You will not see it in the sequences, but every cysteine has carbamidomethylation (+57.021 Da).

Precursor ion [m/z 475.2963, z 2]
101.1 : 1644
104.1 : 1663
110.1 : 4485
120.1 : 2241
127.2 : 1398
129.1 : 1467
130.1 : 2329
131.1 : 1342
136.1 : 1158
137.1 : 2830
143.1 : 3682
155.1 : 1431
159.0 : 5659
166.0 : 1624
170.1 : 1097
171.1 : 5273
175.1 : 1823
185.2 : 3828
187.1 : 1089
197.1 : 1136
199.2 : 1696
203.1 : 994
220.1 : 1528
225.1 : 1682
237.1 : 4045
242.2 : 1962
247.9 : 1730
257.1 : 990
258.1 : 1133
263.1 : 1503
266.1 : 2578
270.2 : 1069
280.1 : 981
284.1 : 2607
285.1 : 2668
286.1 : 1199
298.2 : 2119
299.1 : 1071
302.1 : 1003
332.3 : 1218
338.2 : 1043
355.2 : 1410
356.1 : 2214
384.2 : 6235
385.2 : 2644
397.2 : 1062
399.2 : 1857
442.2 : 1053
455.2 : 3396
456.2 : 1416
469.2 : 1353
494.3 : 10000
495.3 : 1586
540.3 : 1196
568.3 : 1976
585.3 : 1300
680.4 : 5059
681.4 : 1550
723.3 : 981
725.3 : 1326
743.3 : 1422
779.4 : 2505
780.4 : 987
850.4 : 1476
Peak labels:
m/z 185.2: y1 +R(+10.01)
m/z 298.2: y2 +L
m/z 397.2: y3 +V
m/z 494.3: y4 +P
m/z 680.4: y5 +W
m/z 779.4: y6 +V
m/z 850.4: y7 +A
m/z 171.1: b2 +VA
m/z 270.2: b3 +V
m/z 280.1: y2-H2O
m/z 143.1: a2
m/z 242.2: a3
m/z 159.0: imm(W)
m/z 495.3: y4 M+1
m/z 681.4: y5 M+1
m/z 780.4: y6 M+1
Sequences that fit:
1. VAVWPVLR(+10.01) (99%)
Chemical formula: C40[13C]6H74N8[15N]4O9 | Error: -0.4 ppm | Cleavages seen: 7 of 7 | From protein: ATPase family gene 2 protein homolog B (AFG2B, Q9BVQ7) | Observed mass: 948.578 Da | Order not shown by the fragments: none

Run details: Taxon: Homo sapiens. Acquisition was done on Orbitrap Fusion. Fragments were measured at unit resolution, so match them within 0.5 m/z.